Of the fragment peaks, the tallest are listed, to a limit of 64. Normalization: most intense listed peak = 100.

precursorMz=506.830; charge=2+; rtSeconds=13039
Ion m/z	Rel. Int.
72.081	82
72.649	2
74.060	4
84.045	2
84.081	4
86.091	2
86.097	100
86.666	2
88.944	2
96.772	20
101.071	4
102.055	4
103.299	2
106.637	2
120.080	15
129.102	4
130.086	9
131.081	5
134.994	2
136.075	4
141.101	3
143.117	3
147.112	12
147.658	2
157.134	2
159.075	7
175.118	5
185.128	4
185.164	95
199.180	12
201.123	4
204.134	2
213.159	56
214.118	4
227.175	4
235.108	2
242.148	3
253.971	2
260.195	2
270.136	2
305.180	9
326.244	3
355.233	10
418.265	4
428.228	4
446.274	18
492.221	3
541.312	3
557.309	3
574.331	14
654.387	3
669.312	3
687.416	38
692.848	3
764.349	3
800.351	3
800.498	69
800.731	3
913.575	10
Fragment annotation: 72.08 (Imm-V), 84.05 (Imm-Q-NH3), 84.08 (Imm-K-NH3), 86.10 (Imm-L/I), 101.07 (Imm-Q), 129.10 (y1-H2O), 130.09 (y1-NH3), 147.11 (y1), 185.16 (a2), 199.18 (internal LI-CO), 213.16 (b2), 227.18 (internal LI), 242.15 (internal LQ), 260.20 (y2), 326.24 (b3), 355.23 (internal ILQ), 428.23 (internal LQW), 446.27 (y3), 541.31 (internal ILQW), 557.31 (y4-NH3), 574.33 (y4), 687.42 (y5), 800.50 (y6), 913.58 (y7)
Putative peptide: VLILQWLK 99%
Modifications: none; Intensity explained: 80%; Bonds covered: 7 of 7; Observed mass: 1011.645 Da

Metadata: Recorded for this sample: organism: Synechococcus; treatment: cyanophage infection. The peptides come from proteins digested with trypsin. Mass spectrometer Q Exactive, fragmentation HCD.